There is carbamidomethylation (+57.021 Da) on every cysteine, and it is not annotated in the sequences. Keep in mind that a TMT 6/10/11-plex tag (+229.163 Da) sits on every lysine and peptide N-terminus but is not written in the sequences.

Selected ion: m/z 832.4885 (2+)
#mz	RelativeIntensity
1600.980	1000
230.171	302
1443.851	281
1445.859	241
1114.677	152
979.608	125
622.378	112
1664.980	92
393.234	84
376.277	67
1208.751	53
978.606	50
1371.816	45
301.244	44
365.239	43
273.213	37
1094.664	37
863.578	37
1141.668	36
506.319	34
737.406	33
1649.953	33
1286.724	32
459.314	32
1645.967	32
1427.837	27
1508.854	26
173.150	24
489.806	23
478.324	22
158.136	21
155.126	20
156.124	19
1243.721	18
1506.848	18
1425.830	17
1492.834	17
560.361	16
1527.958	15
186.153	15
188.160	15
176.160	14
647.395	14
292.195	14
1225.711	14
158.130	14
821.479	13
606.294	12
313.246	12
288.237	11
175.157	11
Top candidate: YIKDYM(ox)K
Confidence: very likely
Close rivals: none in contention
Calculated mass: 1662.9624 Da
Error: +0.1 ppm
Bonds covered: 6 of 6
Observed mass: 1662.962 Da
Order taken from the database: none
Peak annotations:
- 230.17: tag ion
- 365.24: a1
- 376.28: y1
- 393.23: b1
- 459.31: y2-CH4SO
- 478.32: a2
- 489.81: b4^2
- 506.32: b2
- 622.38: y3-CH4SO
- 737.41: y4-CH4SO
- 863.58: b3
- 978.61: b4
- 1094.66: y5-CH4SO
- 1141.67: b5

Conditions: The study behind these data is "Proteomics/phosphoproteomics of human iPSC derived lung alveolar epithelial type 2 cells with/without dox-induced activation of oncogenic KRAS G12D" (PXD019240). The sample was prepared from Homo sapiens. The sample: strain: iPSC line with NKX2-1 GFP and SFTPC tdTomato reporters; material: iPSC-derived alveolar epithelial type 2 cells; genotype: doxycycline-inducible KRAS G12D in AAVS1; extract: whole proteome; tmt mix: doxycycline vs vehicle. Peptides were produced with trypsin as the protease. Instrument for these spectra: Q Exactive HF-X. Fragment peaks have been charge-reduced to 1+ wherever their charge could be determined.